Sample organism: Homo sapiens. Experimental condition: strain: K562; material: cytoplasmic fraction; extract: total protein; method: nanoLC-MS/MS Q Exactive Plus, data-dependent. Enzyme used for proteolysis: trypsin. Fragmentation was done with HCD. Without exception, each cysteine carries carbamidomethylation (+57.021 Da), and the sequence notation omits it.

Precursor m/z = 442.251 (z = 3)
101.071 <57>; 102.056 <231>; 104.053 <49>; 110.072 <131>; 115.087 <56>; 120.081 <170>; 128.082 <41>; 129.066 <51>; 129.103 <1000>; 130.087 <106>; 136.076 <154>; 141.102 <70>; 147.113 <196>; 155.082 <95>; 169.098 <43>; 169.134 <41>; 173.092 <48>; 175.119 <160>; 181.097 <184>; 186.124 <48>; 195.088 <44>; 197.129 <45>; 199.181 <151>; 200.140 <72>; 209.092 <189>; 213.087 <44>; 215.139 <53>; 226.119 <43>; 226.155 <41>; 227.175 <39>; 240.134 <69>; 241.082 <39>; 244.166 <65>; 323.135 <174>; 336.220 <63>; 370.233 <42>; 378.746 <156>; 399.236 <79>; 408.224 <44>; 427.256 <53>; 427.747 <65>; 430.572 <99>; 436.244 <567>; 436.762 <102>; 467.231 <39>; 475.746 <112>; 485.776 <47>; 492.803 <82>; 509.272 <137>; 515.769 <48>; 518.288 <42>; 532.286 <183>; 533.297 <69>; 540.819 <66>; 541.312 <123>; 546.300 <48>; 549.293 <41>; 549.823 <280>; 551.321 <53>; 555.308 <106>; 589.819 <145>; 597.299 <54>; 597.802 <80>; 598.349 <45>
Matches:
  EPNIDRSRLPK (secure, 99%)
Modifications: none
Elemental formula: C56H97N19O18
Calculated monoisotopic mass: 1323.7259 Da
Intensity explained: 57%
From protein: Eukaryotic translation initiation factor 4B (EIF4B, P23588)
Location: 82-92
Precursor neutral mass: 1323.731 Da
Annotated peaks: 147.11 [y1], 244.17 [y2], 378.75 [y6++], 492.80 [y8++], 549.82 [y9++], 598.35 [y10++], 399.24 [y10+++], 589.82 [b10++], 129.10 [y1-H2O], 130.09 [y1-NH3], 226.16 [y2-H2O], 370.23 [y6-NH3++], 427.26 [y7-H2O++], 427.75 [y7-NH3++], 540.82 [y9-H2O++], 541.31 [y9-NH3++], 209.09 [b2-H2O], 323.14 [b3-H2O], 475.75 [b8-H2O++], 532.29 [b9-H2O++], 102.06 [a1], 436.24 [precursor-H2O+++]